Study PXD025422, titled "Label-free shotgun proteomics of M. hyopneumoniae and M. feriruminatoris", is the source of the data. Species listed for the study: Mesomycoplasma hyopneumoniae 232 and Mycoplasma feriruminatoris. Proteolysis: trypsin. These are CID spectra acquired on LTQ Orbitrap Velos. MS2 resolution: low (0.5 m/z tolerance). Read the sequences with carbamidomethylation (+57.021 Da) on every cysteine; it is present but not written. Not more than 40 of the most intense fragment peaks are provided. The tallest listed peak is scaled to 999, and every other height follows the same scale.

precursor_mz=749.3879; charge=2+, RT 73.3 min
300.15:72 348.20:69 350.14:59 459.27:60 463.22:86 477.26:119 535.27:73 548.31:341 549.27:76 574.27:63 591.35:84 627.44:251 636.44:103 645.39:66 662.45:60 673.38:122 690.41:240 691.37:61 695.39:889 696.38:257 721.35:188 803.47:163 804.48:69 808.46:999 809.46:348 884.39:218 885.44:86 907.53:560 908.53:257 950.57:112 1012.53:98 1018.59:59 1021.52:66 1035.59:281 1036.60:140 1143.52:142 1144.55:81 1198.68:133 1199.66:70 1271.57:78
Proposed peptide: LGEYQVIFAENSK - 0.90
Modifications: none; Chemical formula: C68H104N16O22; Calculated monoisotopic mass: 1496.7511 Da; Matched intensity: 80%; Bond coverage: 8 of 12; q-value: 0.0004; Organism: Mesomycoplasma hyopneumoniae; Measured neutral mass: 1496.761 Da; Residues the ladder does not order: L1-E3, N11-K13
Assigned peaks: [(300.15, "b3"), (348.20, "y3"), (459.27, "y4-H2O"), (463.22, "b4"), (477.26, "y4"), (548.31, "y5"), (549.27, "y5 M+1"), (574.27, "b5-NH3"), (591.35, "b5"), (662.45, "a6"), (673.38, "b6-NH3"), (690.41, "b6"), (691.37, "b6 M+1"), (695.39, "y6"), (696.38, "y6 M+1"), (803.47, "b7"), (804.48, "b7 M+1"), (808.46, "y7"), (809.46, "y7 M+1"), (907.53, "y8"), (908.53, "y8 M+1"), (950.57, "b8"), (1018.59, "y9-NH3"), (1021.52, "b9"), (1035.59, "y9"), (1036.60, "y9 M+1"), (1198.68, "y10"), (1199.66, "y10 M+1")]